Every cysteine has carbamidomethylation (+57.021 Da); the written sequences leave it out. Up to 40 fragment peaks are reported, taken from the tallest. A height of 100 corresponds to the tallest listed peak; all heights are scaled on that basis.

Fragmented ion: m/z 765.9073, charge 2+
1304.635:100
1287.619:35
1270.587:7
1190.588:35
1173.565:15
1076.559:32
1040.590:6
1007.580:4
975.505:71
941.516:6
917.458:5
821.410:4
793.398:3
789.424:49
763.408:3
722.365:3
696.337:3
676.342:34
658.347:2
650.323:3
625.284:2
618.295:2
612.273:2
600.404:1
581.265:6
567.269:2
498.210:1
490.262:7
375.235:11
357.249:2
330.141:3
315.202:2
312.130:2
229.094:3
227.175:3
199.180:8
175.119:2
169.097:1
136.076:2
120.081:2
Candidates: {"LINNTWLWDTVR": "very strong, 99%"}
Modified residues: none
Calculated mass: 1529.7991 Da
Precursor error: +0.6 ppm
Backbone bonds with an ion: 9 of 11
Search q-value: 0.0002
Protein: Presequence protease mitochondrial-type C-terminal domain-containing protein (PPAR00522_LOCUS9113, A0A7S0UYD4)
Observed mass: 1529.800 Da
Ion assignments: 1304.635 y10, 975.505 y7, 789.424 y6, 1287.619 y10-NH3, 1190.588 y9, 676.342 y5, 1076.559 y8, 1173.565 y9-NH3, 375.235 y3, 199.180 a2, 490.262 y4, 227.175 b2, 330.141 internal NNT, 229.094 internal NN, 175.119 y1, 312.130 internal NNT-H2O

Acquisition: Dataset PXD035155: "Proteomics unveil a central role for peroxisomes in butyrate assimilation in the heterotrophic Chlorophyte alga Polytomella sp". Species: Polytomella sp. SAG 198.80. Total cell proteins stacked in 12% SDS-PAGE, in-gel trypsin digestion; nanoLC-MS/MS on Ultimate 3000 RSLCnano with C18 column (80 min gradient) and Q Exactive HF; label-free MS1 quantification. Sample conditions: strain: SAG 198.80; material: cells; medium: HAP medium with acetate (1 gC/L); time: exponential growth phase. The protease used was trypsin. Measured on Q Exactive HF.